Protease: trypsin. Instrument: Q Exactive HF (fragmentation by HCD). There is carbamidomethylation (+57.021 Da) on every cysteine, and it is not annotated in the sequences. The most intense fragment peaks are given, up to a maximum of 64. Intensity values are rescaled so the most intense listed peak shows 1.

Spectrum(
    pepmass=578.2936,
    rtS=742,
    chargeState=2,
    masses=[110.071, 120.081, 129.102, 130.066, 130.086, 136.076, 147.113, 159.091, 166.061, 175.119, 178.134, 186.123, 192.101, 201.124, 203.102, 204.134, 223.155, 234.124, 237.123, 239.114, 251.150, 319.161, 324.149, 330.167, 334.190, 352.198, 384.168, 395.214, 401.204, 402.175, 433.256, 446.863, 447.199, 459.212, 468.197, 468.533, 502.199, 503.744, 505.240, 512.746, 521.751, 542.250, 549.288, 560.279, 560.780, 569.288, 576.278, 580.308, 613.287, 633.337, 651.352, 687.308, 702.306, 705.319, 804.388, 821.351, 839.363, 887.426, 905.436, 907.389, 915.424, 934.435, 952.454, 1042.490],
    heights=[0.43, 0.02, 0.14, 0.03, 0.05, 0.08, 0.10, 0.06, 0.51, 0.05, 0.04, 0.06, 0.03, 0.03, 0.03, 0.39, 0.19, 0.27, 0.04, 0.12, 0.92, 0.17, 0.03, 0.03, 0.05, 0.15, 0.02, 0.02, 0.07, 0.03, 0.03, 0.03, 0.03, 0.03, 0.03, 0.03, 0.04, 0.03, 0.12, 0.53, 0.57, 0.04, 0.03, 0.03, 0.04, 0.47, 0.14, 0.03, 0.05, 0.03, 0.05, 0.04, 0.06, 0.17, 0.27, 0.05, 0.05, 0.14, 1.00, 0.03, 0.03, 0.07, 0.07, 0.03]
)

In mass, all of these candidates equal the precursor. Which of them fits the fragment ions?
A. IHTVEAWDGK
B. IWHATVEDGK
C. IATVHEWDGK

(A)
Matched b and y ions per candidate: 15 for A, 7 for B and 8 for C.

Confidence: 0.99
Identified fragments:
ion	m/z
Imm-H	110.07
y1-H2O	129.10
y1-NH3	130.09
y1	147.11
Imm-W	159.09
y2-H2O	186.12
internal TV	201.12
y2	204.13
a2	223.16
internal HT	239.11
b2	251.15
y3	319.16
internal TVE	330.17
b3-H2O	334.19
b3	352.20
internal TVEA	401.20
b4-H2O	433.26
y4	505.24
y9-H2O^2	512.75
y9^2	521.75
precursor-H2O^2	569.29
y5	576.28
b5	580.31
b6-H2O	633.34
b6	651.35
y6-H2O	687.31
y6	705.32
y7	804.39
y8-H2O	887.43
y8	905.44
b8-H2O	934.44
b8	952.45
y9	1042.49